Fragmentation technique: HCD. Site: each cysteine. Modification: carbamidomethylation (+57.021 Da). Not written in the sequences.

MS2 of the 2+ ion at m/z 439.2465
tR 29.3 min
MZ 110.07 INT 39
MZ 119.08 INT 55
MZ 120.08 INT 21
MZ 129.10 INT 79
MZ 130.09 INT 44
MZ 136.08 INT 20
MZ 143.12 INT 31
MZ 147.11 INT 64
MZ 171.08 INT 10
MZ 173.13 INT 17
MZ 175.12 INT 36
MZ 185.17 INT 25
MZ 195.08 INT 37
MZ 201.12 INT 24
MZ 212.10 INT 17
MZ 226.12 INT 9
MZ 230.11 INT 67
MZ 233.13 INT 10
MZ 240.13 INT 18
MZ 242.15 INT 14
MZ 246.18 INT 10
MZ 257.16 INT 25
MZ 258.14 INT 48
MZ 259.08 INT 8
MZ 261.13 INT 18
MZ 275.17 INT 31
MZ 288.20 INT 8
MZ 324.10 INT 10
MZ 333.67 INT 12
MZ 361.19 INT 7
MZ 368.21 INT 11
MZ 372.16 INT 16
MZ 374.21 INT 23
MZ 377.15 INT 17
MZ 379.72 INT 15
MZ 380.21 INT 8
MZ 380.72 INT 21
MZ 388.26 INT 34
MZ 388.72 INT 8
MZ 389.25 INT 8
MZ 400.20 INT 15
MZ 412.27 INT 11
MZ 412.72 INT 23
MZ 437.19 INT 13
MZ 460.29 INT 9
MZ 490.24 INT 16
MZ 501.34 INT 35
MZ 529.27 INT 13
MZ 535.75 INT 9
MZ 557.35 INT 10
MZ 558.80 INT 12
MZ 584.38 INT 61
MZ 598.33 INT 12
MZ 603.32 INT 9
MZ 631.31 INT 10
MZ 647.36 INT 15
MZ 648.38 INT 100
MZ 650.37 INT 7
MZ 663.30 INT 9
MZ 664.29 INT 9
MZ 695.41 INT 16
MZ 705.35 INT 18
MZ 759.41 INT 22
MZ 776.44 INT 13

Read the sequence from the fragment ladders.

The 2+ precursor at m/z 439.2465 corresponds to a neutral mass of 876.478 Da.

y fragments, read from the C-terminus, starting with one water and one proton (19.018):
y1 147.11: +128.09 = K
y2 275.17: +128.06 = Q
y3 388.26: +113.09 = L/I
y4 501.34: +113.08 = L/I
y5 648.38: +147.04 = M(+15.99)
y6 776.44: +128.06 = Q
What is left from the last y ion to MH+: 101.05 = T

b series (read from the N-terminus; start 1.007, a proton):
b2 230.11: +229.10 = a gap, perhaps Q + T
b3 377.15: +147.04 = M(+15.99)
b4 490.24: +113.09 = L/I
b5 603.32: +113.08 = L/I
MH+ - H2O - last b ion: 256.16 = a gap, perhaps K + Q

It matches TQM(ox)LLQK, which is 876.474 Da by calculation. Note that the steps do not separate L from I.

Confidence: confident
Interpreted peaks: 147.11 = y1, 275.17 = y2, 388.26 = y3, 501.34 = y4, 648.38 = y5, 776.44 = y6, 388.72 = y6++, 230.11 = b2, 377.15 = b3, 490.24 = b4, 603.32 = b5, 129.10 = y1-H2O, 130.09 = y1-NH3, 257.16 = y2-H2O, 258.14 = y2-NH3, 584.38 = y5-CH4SO, 759.41 = y6-NH3, 212.10 = b2-H2O, 374.21 = internal M(ox)LL